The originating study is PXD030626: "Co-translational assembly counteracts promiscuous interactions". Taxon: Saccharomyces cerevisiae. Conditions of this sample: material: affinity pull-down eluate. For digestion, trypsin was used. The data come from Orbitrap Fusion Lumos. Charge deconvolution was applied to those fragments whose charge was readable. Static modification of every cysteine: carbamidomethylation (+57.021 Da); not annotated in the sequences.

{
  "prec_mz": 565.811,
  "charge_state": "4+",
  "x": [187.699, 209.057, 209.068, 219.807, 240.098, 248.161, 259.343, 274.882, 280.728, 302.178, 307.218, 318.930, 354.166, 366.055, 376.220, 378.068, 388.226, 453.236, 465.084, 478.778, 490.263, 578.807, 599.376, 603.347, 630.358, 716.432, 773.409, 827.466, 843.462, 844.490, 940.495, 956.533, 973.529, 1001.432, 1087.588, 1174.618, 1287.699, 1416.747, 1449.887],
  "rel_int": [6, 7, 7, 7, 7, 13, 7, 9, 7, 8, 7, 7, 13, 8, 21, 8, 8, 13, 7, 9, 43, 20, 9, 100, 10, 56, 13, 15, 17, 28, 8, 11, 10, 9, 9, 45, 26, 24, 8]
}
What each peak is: 248.161 is y2 +TK, 376.220 is y4 +GA, 490.263 is y5 +N, 603.347 is y6 +L, 302.178 is y6^2, 716.432 is y7 +L, 844.490 is y8 +Q, 973.529 is y9 +E, 843.462 is b7, 956.533 is b8 +L, 478.778 is b8^2, 1087.588 is b9 +M, 1174.618 is b10 +S, 1287.699 is b11 +I, 1416.747 is b12 +E, 827.466 is y8-NH3, 578.807 is b10-H2O^2
Likeliest peptide: TKKEENILMSIEQLLNGATK 99%
Calculated monoisotopic mass: 2259.2144 Da | Intensity explained: 71% | Cleavages seen: 11 of 19 | Measured neutral mass: 2259.215 Da